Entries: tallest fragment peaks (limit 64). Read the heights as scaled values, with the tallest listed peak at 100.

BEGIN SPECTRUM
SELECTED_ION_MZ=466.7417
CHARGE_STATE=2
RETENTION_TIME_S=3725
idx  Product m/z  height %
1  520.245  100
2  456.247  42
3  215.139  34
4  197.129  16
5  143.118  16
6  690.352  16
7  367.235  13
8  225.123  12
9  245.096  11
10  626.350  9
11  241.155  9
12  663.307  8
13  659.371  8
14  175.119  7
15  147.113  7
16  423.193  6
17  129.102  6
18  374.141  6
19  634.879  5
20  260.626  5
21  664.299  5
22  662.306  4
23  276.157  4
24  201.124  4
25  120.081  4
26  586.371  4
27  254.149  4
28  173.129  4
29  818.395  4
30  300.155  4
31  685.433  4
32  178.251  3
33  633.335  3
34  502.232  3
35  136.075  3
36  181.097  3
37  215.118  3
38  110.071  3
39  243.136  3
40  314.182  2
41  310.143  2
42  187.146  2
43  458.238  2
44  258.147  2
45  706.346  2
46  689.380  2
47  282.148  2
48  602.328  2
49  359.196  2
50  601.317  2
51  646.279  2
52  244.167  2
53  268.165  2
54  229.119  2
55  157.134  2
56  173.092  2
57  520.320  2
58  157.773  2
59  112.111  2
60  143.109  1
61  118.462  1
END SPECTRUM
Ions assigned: [(147.113, "y(1)+"), (276.157, "y(2)+"), (423.193, "y(3)+"), (520.245, "y(4)+"), (260.626, "y(4)++"), (633.335, "y(5)+"), (690.352, "y(6)+"), (243.136, "b(2)+"), (300.155, "b(3)+"), (129.102, "y(1)-H2O+"), (258.147, "y(2)-H2O+"), (359.196, "y(3)-CH4SO+"), (456.247, "y(4)-CH4SO+"), (502.232, "y(4)-H2O+"), (626.350, "y(6)-CH4SO+"), (225.123, "b(2)-H2O+"), (282.148, "b(3)-H2O+"), (215.139, "a(2)+"), (245.096, "internal PM(+15.99)"), (268.165, "internal GIP"), (374.141, "internal PM(+15.99)E")]
Likeliest peptide: ELGIPM(+15.99)EK [secure, 99%]
PTMs: oxidation on M6
Formula: C40H69N9O14S
Calculated mass: 931.4685 Da
Share of listed intensity explained: 62%
Bond coverage: 6 of 7
From protein: 3-ketoacyl-CoA thiolase, mitochondrial (acaa-2, O45552)
Order taken from the database: E1-L2

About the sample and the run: Source organism: Caenorhabditis elegans. Sample details: material: whole body; genotype: wild type; treatment: Escherichia coli OP50 (control); time: 12 h post L4 (young adult); medium: peptone-free medium plates. Proteins were proteolysed with trypsin. The mass spectrometer used was Orbitrap Fusion Lumos, with HCD as the fragmentation method.